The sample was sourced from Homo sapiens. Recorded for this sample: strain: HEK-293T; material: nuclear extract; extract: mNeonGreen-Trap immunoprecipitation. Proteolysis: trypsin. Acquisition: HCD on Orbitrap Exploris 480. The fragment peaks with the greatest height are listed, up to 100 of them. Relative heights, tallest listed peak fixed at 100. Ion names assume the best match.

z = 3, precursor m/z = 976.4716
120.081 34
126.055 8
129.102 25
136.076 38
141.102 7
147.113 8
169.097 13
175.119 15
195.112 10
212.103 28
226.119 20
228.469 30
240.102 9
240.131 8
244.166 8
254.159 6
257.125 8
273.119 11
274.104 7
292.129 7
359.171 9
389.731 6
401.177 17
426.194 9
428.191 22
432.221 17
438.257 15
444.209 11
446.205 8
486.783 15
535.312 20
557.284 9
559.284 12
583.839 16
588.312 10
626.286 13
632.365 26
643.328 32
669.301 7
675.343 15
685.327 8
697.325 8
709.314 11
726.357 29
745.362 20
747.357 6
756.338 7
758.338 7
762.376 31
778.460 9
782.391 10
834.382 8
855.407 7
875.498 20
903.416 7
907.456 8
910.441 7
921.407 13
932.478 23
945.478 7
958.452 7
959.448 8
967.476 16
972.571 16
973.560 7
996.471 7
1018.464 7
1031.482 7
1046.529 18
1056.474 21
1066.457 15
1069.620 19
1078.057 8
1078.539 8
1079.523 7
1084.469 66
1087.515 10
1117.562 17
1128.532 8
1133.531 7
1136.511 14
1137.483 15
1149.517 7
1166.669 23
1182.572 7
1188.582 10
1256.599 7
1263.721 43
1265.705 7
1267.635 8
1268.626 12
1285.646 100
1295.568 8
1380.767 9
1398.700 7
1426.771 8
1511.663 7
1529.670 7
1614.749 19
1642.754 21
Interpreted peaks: {"147.113": "y1", "432.221": "y6", "588.312": "y8", "675.343": "y9", "762.376": "y10", "932.478": "y12", "1046.529": "y13", "1117.562": "y14", "559.284": "y14²⁺", "1285.646": "y16", "643.328": "y16²⁺", "834.382": "b7", "921.407": "b8", "1084.469": "b9", "1295.568": "b11", "1529.670": "b13", "1642.754": "b14", "129.102": "y1-H2O", "1267.635": "y16-H2O", "1268.626": "y16-NH3", "669.301": "b6-H2O", "1066.457": "b9-H2O", "1511.663": "b13-H2O", "756.338": "b13-H2O²⁺", "1018.464": "b19-NH3²⁺", "1056.474": "a9", "1614.749": "a14", "257.125": "AAN internal", "274.104": "ESG internal", "292.129": "SGF internal", "359.171": "PNF internal", "446.205": "PNFS internal", "120.081": "F immonium", "136.076": "Y immonium"}
What it could be:
1. EQRESGFSYPNFSLPAANGLSSGVGGGGGK, secure, 99%
Modifications: none | Molecular formula: C126H191N37O44 | Calculated monoisotopic mass: 2926.3846 Da | Share of listed intensity explained: 44% | Cleavages seen: 14 of 29 | Protein: Nuclear pore complex protein Nup153 (NUP153, P49790) | Protein's organism: Homo sapiens